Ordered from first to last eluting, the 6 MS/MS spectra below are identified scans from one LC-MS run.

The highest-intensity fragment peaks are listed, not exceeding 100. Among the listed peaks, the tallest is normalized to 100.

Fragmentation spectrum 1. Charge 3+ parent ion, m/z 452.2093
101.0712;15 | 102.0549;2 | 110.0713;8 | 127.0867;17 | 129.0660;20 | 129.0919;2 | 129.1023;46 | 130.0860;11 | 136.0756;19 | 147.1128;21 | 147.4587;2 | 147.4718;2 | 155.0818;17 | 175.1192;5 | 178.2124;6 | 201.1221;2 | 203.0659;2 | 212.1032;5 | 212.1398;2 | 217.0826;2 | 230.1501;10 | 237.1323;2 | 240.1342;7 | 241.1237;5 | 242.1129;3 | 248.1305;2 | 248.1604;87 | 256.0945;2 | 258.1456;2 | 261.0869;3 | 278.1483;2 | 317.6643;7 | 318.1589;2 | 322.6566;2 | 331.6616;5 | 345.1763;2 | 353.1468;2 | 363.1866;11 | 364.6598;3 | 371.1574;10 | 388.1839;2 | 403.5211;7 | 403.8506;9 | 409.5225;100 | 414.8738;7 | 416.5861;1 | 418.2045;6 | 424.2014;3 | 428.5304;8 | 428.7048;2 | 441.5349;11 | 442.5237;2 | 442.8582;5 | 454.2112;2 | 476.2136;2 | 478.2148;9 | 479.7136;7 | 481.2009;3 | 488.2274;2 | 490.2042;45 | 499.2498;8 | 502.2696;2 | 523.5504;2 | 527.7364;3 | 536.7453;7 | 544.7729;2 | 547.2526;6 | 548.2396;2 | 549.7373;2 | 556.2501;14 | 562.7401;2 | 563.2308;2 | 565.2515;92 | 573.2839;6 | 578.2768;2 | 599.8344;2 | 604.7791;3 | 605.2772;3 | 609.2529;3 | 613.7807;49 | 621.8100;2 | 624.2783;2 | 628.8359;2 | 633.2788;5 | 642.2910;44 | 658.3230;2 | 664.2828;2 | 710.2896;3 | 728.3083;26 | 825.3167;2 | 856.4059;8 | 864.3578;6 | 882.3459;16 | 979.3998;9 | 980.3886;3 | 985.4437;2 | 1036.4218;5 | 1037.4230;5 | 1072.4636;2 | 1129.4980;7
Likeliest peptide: AGPGSEKYSDDTK
Certainty: 0.99
Competing matches: none
Modifications: none
Intensity explained: 72%
Backbone bonds with an ion: 12 of 12
Precursor neutral mass: 1353.606 Da
Order taken from the database: none
Ions assigned: [(409.5225, "y11+++"), (565.2515, "y5"), (248.1604, "y2"), (613.7807, "y11++"), (129.1023, "y1-H2O"), (642.2910, "y12++"), (728.3083, "y6"), (147.1128, "y1"), (129.0660, "b2"), (136.0756, "imm(Y)"), (127.0867, "internal GP-CO"), (155.0818, "internal GP"), (101.0712, "a2"), (556.2501, "y10-H2O++"), (130.0860, "y1-NH3"), (363.1866, "y3"), (371.1574, "internal PGSE"), (230.1501, "y2-H2O"), (478.2148, "y4"), (499.2498, "internal PGSEK"), (428.5304, "y12+++"), (856.4059, "y7"), (240.1342, "internal EK-H2O"), (536.7453, "y9++"), (1129.4980, "y10"), (212.1032, "internal GPG"), (633.2788, "y12-H2O++"), (242.1129, "internal PGS"), (527.7364, "y9-H2O++"), (481.2009, "b6-H2O"), (364.6598, "y6++"), (710.2896, "y6-H2O"), (428.7048, "y7++"), (345.1763, "y3-H2O"), (203.0659, "internal SD"), (217.0826, "internal SE"), (985.4437, "y8"), (258.1456, "internal EK"), (102.0549, "imm(E)")]

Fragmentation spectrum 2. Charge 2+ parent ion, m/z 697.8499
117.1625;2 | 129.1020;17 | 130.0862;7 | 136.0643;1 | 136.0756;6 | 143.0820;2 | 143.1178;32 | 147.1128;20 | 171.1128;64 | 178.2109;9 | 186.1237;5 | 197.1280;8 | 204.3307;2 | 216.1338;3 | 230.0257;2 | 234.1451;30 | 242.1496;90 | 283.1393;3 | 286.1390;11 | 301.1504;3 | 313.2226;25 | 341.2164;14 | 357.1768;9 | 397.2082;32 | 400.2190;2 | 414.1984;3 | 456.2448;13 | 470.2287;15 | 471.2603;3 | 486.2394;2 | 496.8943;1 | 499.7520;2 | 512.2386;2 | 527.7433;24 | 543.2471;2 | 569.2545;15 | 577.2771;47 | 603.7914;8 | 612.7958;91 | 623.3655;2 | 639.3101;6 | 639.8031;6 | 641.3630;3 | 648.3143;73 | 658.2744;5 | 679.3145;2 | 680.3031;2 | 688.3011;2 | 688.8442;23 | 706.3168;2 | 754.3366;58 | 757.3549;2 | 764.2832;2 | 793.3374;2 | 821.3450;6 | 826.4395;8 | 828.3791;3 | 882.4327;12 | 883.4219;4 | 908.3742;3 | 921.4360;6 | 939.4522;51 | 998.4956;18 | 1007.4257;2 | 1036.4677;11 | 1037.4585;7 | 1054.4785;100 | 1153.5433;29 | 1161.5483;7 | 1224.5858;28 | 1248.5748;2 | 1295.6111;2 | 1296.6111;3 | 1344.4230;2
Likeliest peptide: VAAVN[Deamidated]GKGQGDYSK
Certainty: 0.99
Competing matches: none
Modifications: deamidation on N5
Intensity explained: 93%
Backbone bonds with an ion: 12 of 13
Precursor neutral mass: 1393.685 Da
Order taken from the database: G8-Q9
Ions assigned: [(1054.4785, "y10"), (612.7958, "y12++"), (242.1496, "b3"), (648.3143, "y13++"), (171.1128, "b2"), (754.3366, "y7"), (939.4522, "y9"), (577.2771, "y11++"), (143.1178, "a2"), (397.2082, "y3"), (234.1451, "y2"), (1153.5433, "y11"), (1224.5858, "y12"), (313.2226, "a4"), (527.7433, "y10++"), (688.8442, "prec-H2O++"), (147.1128, "y1"), (998.4956, "b11"), (129.1020, "y1-H2O"), (569.2545, "y5"), (470.2287, "y9++"), (341.2164, "b4"), (456.2448, "b5"), (882.4327, "y8"), (286.1390, "internal AVN[Deamidated]"), (1036.4677, "y10-H2O"), (357.1768, "internal AAVN[Deamidated]"), (826.4395, "b9"), (603.7914, "y12-H2O++"), (1161.5483, "b12"), (1037.4585, "y10-NH3"), (130.0862, "y1-NH3"), (136.0756, "imm(Y)"), (639.3101, "y13-H2O++"), (639.8031, "y13-NH3++"), (921.4360, "y9-H2O"), (186.1237, "internal GK"), (883.4219, "y8 iso1"), (216.1338, "y2-H2O"), (641.3630, "b7"), (301.1504, "internal N[Deamidated]GK"), (1296.6111, "y13 iso1"), (1248.5748, "b13"), (1295.6111, "y13"), (499.7520, "b11++"), (400.2190, "internal VN[Deamidated]GK"), (143.0820, "internal AA"), (512.2386, "y4")]

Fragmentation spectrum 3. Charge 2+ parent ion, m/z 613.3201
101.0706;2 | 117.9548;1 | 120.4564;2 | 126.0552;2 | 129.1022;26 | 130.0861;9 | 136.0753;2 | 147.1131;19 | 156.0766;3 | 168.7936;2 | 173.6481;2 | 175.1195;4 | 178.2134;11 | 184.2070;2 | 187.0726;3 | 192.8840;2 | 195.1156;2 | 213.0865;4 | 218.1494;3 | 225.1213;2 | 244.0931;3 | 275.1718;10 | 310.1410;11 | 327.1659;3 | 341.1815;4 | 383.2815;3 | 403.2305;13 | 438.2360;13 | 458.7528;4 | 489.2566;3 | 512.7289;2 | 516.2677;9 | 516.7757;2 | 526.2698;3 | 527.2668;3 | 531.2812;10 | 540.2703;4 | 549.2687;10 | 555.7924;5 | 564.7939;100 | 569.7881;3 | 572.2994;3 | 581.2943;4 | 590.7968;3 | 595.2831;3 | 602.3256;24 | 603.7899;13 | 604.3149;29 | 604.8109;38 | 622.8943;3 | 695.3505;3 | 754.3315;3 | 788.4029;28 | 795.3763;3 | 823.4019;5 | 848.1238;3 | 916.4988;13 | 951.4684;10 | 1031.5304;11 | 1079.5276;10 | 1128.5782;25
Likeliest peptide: PPDKWAQGAGAK
Certainty: 0.99
Competing matches: none
Modifications: none
Intensity explained: 79%
Backbone bonds with an ion: 10 of 11
Precursor neutral mass: 1224.626 Da
Order taken from the database: G8-A9
Ions assigned: [(564.7939, "y11++"), (604.8109, "prec-NH3++"), (604.3149, "prec-H2O++"), (788.4029, "y8"), (129.1022, "y1-H2O"), (1128.5782, "y11"), (602.3256, "y7"), (147.1131, "y1"), (438.2360, "b4"), (916.4988, "y9"), (403.2305, "y5"), (1031.5304, "y10"), (310.1410, "b3"), (1079.5276, "b11"), (275.1718, "y3"), (951.4684, "b9"), (130.0861, "y1-NH3"), (516.2677, "y10++"), (823.4019, "b7"), (555.7924, "y11-H2O++"), (458.7528, "y9++"), (341.1815, "internal PDK"), (540.2703, "b11++"), (213.0865, "internal PD"), (218.1494, "y2"), (527.2668, "internal PDKW"), (695.3505, "b6"), (516.7757, "y10++ iso1"), (195.1156, "b2"), (101.0706, "imm(Q)")]

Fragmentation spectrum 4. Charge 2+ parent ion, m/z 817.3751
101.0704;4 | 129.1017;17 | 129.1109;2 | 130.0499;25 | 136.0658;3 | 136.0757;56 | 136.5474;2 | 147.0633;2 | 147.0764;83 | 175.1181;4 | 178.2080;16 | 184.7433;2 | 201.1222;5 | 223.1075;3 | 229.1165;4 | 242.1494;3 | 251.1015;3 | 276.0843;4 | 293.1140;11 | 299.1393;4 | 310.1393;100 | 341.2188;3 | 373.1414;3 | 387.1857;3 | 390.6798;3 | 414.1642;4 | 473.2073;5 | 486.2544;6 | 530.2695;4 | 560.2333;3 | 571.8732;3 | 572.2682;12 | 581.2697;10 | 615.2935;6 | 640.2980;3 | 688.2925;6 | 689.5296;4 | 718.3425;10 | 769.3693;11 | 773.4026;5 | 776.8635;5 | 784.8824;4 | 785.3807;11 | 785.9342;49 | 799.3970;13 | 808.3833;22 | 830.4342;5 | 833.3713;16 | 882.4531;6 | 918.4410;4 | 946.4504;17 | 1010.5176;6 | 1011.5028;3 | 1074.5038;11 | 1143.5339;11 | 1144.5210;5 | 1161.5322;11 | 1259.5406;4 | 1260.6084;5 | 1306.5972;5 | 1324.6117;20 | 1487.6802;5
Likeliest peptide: VEKEEAM[Oxidation]IQSYYQ
Certainty: 0.99
Competing matches: none
Modifications: oxidation on M7
Intensity explained: 74%
Backbone bonds with an ion: 9 of 12
Precursor neutral mass: 1632.736 Da
Order taken from the database: V1-E2, K3-E4, A6-M7
Ions assigned: [(310.1393, "y2"), (147.0764, "y1"), (136.0757, "imm(Y)"), (130.0499, "y1-NH3"), (808.3833, "prec-H2O++"), (1324.6117, "b11"), (946.4504, "b8"), (833.3713, "b7"), (572.2682, "b10-H2O++"), (293.1140, "y2-NH3"), (1143.5339, "b10-H2O"), (785.3807, "prec-CH4SO++"), (769.3693, "b7-CH4SO"), (1161.5322, "b10"), (1074.5038, "b9"), (581.2697, "b10++"), (688.2925, "y5"), (615.2935, "b5"), (486.2544, "b4"), (882.4531, "b8-CH4SO"), (1010.5176, "b9-CH4SO"), (1487.6802, "b12"), (473.2073, "y3"), (1260.6084, "b11-CH4SO"), (1306.5972, "b11-H2O"), (201.1222, "a2"), (1144.5210, "b10-NH3"), (414.1642, "internal SYY"), (101.0704, "imm(Q)"), (229.1165, "b2"), (1259.5406, "y10-H2O"), (251.1015, "internal SY"), (560.2333, "y4"), (223.1075, "internal SY-CO"), (387.1857, "internal EKE"), (242.1494, "internal IQ")]

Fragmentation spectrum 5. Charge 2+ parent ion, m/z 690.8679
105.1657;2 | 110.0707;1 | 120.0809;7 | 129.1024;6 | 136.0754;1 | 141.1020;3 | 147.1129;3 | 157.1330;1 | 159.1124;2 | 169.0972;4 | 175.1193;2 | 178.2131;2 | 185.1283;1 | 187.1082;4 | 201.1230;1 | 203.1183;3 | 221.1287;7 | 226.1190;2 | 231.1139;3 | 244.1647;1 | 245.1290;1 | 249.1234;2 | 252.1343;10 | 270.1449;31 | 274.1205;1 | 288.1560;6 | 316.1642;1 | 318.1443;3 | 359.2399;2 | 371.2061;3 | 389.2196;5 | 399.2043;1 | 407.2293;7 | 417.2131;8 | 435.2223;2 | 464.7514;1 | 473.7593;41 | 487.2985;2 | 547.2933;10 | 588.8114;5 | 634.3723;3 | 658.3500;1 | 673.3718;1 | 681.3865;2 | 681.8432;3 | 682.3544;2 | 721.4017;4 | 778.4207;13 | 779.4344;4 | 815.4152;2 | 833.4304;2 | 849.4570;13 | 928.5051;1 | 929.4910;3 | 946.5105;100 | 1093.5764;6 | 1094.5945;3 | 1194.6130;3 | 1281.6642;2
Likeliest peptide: VSTFPAGSFQARL
Certainty: 0.99
Competing matches: none
Modifications: none
Intensity explained: 82%
Backbone bonds with an ion: 10 of 12
Precursor neutral mass: 1379.721 Da
Order taken from the database: A11-L13
Ions assigned: [(946.5105, "y9"), (473.7593, "y9++"), (270.1449, "b3-H2O"), (849.4570, "y8"), (778.4207, "y7"), (547.2933, "y10++"), (417.2131, "b4-H2O"), (120.0809, "imm(F)"), (221.1287, "internal TF-CO"), (407.2293, "a4"), (288.1560, "b3"), (1093.5764, "y10"), (588.8114, "y11-H2O++"), (169.0972, "b2-H2O"), (187.1082, "b2"), (779.4344, "y7 iso1"), (721.4017, "y6"), (1094.5945, "y10 iso1"), (1194.6130, "y11"), (929.4910, "y9-NH3"), (634.3723, "y5"), (231.1139, "internal TF-H2O"), (249.1234, "internal TF"), (682.3544, "prec-NH3++"), (159.1124, "a2"), (359.2399, "y3"), (487.2985, "y4"), (226.1190, "internal PAG"), (1281.6642, "y12"), (435.2223, "b4"), (245.1290, "internal FP"), (928.5051, "y9-H2O"), (316.1642, "internal FPA"), (464.7514, "y9-H2O++")]

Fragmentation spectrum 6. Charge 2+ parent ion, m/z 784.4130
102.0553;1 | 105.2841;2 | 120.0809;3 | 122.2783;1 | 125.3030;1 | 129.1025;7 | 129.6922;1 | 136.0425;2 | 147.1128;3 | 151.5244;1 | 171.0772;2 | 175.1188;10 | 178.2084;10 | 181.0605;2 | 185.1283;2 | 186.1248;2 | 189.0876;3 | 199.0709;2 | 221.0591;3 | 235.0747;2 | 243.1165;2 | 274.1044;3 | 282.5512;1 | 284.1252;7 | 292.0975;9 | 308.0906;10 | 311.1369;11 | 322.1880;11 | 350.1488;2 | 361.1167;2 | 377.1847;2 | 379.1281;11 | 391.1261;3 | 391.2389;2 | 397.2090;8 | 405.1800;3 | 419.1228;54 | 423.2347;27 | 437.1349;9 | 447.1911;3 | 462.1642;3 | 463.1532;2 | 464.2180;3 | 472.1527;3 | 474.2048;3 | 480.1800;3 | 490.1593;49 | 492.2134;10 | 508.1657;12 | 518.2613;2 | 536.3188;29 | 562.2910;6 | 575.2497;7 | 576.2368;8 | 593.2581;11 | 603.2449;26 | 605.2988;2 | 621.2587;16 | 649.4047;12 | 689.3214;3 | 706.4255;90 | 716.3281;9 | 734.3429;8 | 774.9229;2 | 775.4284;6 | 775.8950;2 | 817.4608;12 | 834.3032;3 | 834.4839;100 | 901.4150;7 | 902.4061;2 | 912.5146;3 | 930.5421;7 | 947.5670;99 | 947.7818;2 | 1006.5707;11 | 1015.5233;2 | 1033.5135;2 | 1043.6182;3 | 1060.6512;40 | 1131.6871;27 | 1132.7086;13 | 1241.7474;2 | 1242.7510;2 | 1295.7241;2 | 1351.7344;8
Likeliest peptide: ESGM[Dioxidation]ALLQGLLTFR
Certainty: 0.90
Competing matches: none
Modifications: dioxidation on M4
Intensity explained: 82%
Backbone bonds with an ion: 12 of 13
Precursor neutral mass: 1566.811 Da
Order taken from the database: E1-S2
Ions assigned: [(834.4839, "y7"), (947.5670, "y8"), (706.4255, "y6"), (419.1228, "b4-H2O"), (490.1593, "b5-H2O"), (1060.6512, "y9"), (536.3188, "y4"), (1131.6871, "y10"), (423.2347, "y3"), (603.2449, "b6-H2O"), (621.2587, "b6"), (1132.7086, "y10 iso1"), (508.1657, "b5"), (649.4047, "y5"), (817.4608, "y7-NH3"), (593.2581, "a6"), (322.1880, "y2"), (379.1281, "internal SGM[Dioxidation]A"), (308.0906, "internal SGM[Dioxidation]"), (175.1188, "y1"), (716.3281, "b7-H2O"), (437.1349, "b4"), (292.0975, "internal GM[Dioxidation]A"), (734.3429, "b7"), (1351.7344, "y12"), (930.5421, "y8-NH3"), (901.4150, "b9-H2O"), (221.0591, "internal GM[Dioxidation]"), (405.1800, "internal GM[Dioxidation]AL"), (189.0876, "a2"), (480.1800, "a5"), (120.0809, "imm(F)"), (1043.6182, "y9-NH3"), (274.1044, "b3"), (199.0709, "b2-H2O"), (775.8950, "prec-NH3++"), (902.4061, "b9-H2O iso1"), (185.1283, "internal AL"), (235.0747, "internal M[Dioxidation]A"), (102.0553, "a1")]

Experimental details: Experimental condition: run type: standard; material: synthetic tryptic peptide pool. Fragmentation was carried out by HCD, with Orbitrap Fusion ETD as the instrument. Source: synthetic peptides.